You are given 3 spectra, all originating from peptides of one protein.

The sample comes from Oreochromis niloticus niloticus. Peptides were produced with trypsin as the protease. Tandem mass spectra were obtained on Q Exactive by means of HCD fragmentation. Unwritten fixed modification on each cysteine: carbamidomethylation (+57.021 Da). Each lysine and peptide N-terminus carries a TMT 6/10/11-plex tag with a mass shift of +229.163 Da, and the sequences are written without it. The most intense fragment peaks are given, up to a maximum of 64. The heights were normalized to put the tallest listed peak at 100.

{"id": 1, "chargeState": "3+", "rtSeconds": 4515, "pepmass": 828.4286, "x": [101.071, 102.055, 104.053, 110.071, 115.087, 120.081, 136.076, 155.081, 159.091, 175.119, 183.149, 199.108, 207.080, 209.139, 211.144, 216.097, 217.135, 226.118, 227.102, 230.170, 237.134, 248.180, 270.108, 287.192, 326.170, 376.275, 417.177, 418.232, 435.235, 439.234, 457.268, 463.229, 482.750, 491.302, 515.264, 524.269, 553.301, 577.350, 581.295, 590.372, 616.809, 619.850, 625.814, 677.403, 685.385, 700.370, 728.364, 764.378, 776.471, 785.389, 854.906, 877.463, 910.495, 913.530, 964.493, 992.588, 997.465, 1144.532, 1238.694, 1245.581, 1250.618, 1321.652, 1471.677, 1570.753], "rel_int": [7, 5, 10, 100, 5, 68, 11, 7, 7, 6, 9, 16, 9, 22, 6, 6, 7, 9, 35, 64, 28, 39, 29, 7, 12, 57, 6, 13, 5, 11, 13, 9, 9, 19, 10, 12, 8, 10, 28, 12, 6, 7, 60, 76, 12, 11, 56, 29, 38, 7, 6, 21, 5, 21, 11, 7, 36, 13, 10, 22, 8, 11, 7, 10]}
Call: GMYFPGDFTPEVHVSVDK
Estimated probability: 99%
Peaks accounted for: y1 (376.28), y2 (491.30), y3 (590.37), y4 (677.40), y5 (776.47), y6 (913.53), y6^2+ (457.27), y9 (1238.69), y9^2+ (619.85), b1 (287.19), b2 (418.23), b3 (581.30), b4 (728.36), b7 (997.47), b8 (1144.53), b9 (1245.58), b11 (1471.68), b12 (1570.75), a3 (553.30), a4 (700.37), internal PG (155.08), internal TP (199.11), internal VH-CO (209.14), internal PE (227.10), internal VH (237.13), internal PGD (270.11), internal PEV (326.17), internal FPGD (417.18), internal PEVH (463.23), immonium E (102.06), immonium M (104.05), immonium H (110.07), immonium F (120.08), immonium Y (136.08), whole tag (230.17)

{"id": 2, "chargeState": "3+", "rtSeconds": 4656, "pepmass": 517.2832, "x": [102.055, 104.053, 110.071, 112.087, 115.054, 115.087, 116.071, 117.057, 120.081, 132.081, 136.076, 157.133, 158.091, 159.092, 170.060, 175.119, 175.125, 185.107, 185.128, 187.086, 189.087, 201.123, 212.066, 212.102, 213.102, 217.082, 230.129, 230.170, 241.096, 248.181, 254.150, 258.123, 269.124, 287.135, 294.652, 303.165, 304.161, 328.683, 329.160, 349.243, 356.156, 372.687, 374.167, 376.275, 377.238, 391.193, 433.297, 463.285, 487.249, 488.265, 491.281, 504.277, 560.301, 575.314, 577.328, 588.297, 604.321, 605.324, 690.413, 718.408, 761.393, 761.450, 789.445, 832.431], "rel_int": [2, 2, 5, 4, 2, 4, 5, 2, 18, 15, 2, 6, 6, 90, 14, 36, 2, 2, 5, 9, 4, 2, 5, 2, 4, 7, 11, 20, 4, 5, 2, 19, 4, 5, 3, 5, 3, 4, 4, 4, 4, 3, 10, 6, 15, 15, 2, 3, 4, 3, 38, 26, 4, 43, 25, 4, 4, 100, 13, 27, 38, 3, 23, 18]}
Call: FNNLAWALSER
Estimated probability: 99%
Peaks accounted for: y1 (175.12), y2 (304.16), y3 (391.19), y4 (504.28), y5 (575.31), y6 (761.39), y7 (832.43), b1 (377.24), b2 (491.28), b3 (605.32), b4 (718.41), b5 (789.45), y1-NH3 (158.09), y2-NH3 (287.14), y3-NH3 (374.17), y4-NH3 (487.25), y6-NH3^2+ (372.69), b3-NH3 (588.30), a1 (349.24), a2 (463.29), a3 (577.33), a4 (690.41), a5 (761.45), internal LA-CO (157.13), internal LA (185.13), internal SE-CO (189.09), internal LS (201.12), internal SE (217.08), internal AW-CO (230.13), internal AW (258.12), internal AWA (329.16), immonium E (102.06), immonium R-NH3 (112.09), immonium F (120.08), immonium W (159.09), whole tag (230.17)

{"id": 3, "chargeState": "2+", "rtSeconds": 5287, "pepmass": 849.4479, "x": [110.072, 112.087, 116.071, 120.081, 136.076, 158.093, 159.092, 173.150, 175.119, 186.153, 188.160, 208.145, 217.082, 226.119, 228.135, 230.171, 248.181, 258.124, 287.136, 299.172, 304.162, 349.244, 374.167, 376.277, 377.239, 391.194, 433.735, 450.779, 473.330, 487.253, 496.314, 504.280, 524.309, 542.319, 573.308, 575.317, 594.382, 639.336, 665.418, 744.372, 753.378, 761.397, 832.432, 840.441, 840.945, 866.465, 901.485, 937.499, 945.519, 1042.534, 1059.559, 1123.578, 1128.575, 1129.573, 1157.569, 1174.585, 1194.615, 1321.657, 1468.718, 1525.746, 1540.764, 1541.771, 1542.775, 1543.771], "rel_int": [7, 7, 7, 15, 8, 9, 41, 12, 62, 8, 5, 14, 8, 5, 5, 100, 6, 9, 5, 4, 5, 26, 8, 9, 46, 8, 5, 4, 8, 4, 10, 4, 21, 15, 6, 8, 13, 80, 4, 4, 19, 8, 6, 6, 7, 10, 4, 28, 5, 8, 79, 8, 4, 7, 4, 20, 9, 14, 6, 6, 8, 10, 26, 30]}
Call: FFN[Deamidated]NLAWALSER
Estimated probability: 99%
Peaks accounted for: y1 (175.12), y2 (304.16), y3 (391.19), y4 (504.28), y5 (575.32), y6 (761.40), y7 (832.43), y8 (945.52), y9 (1059.56), y10 (1174.59), y11 (1321.66), b1 (377.24), b2 (524.31), b3 (639.34), b4 (753.38), b5 (866.47), b6 (937.50), b7 (1123.58), b8 (1194.62), y1-NH3 (158.09), y2-NH3 (287.14), y3-NH3 (374.17), y4-NH3 (487.25), y6-NH3 (744.37), y9-NH3 (1042.53), y10-NH3 (1157.57), a1 (349.24), a2 (496.31), precursor-H2O^2+ (840.44), internal SE (217.08), internal NL (228.14), internal AW (258.12), internal NLA (299.17), immonium R-NH3 (112.09), immonium F (120.08), immonium W (159.09), whole tag (230.17), precursor-H2O^2+ 13C (840.95)

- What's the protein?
  Hemoglobin subunit alpha-B (LOC109201896, A0A669CMU2).

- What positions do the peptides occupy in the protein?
  GMYFPGDFTPEVHVSVDK (238-255), FFNNLAWALSER (256-267), FNNLAWALSER (257-267).

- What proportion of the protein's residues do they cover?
  Residues covered: 30; residues in the protein: 269; coverage: 11%.